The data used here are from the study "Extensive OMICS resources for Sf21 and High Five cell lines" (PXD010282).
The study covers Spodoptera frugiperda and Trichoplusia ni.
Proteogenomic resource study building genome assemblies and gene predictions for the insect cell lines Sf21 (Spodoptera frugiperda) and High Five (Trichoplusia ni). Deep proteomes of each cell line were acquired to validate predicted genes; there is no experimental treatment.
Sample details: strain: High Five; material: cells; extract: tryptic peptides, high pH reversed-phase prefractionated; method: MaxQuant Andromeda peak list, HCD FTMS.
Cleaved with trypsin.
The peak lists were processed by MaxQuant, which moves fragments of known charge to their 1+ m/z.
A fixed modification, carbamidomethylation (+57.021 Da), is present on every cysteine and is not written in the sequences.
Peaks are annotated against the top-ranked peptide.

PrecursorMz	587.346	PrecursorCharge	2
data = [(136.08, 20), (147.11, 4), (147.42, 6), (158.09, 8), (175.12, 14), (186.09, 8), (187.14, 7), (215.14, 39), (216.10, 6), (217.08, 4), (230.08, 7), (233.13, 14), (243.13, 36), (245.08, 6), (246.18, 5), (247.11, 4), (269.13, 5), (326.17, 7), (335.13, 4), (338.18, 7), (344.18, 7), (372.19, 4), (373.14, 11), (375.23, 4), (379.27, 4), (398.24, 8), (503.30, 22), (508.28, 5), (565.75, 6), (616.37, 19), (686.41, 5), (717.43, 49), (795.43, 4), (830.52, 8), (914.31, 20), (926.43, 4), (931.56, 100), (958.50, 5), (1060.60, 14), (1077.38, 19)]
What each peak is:
175.12,y1 +R
375.23,y3 +TV
503.30,y4 +Q
616.37,y5 +I
717.43,y6 +T
830.52,y7 +L
931.56,y8 +T
1060.60,y9 +E
243.13,b2 +IE
344.18,b3 +T
158.09,y1-NH3
326.17,b3-H2O
215.14,a2
Match: IETLTIQTVR, 0.99
Mods: none | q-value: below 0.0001 | From protein: Midasin (LOC113494871, A0A7E5VLK3) | Protein positions: 2085-2094 | Measured neutral mass: 1172.677 Da | Residues whose order the peaks leave open: T8-V9